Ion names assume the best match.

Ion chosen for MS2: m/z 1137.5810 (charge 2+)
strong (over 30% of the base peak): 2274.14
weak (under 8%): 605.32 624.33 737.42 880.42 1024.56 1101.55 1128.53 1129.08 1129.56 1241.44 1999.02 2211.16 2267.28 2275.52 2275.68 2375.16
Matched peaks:
624.33  y5
737.42  y6
1024.56  y9
605.32  b5
880.42  b7
1129.08  p-NH3^2+
2274.14  p
Matches:
#1 YLSLQQM[Oxidation]QELSSILNLSYK, 0.90
PTMs: oxidation on M7 | Formula: C101H164N24O33S | Calculated mass: 2273.1613 Da | Mass error: -6.1 ppm | Explained intensity: 87% | Backbone bonds with an ion: 5 of 18 | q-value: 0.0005

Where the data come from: Species sampled: Mus musculus. The study examines the role of Lima1 in mouse embryos and pluripotent stem cells, including its control by the naive pluripotency circuit and its function in membrane blebbing and mitochondrial energetics. This proteomics dataset identifies potential Lima1 interactors by proximity-dependent biotinylation followed by enrichment of biotinylated peptides. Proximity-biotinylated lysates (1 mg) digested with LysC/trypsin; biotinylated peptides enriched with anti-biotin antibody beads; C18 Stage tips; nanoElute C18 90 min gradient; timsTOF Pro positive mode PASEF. Sample details: treatment: proximity-dependent biotinylation of Lima1 interactors; extract: anti-biotin antibody enrichment of biotinylated peptides. The proteins had been digested by trypsin. The experiment used timsTOF Pro as its mass spectrometer. These are deconvoluted peaks, so an ion of higher charge, the precursor included, can appear at its 1+ m/z.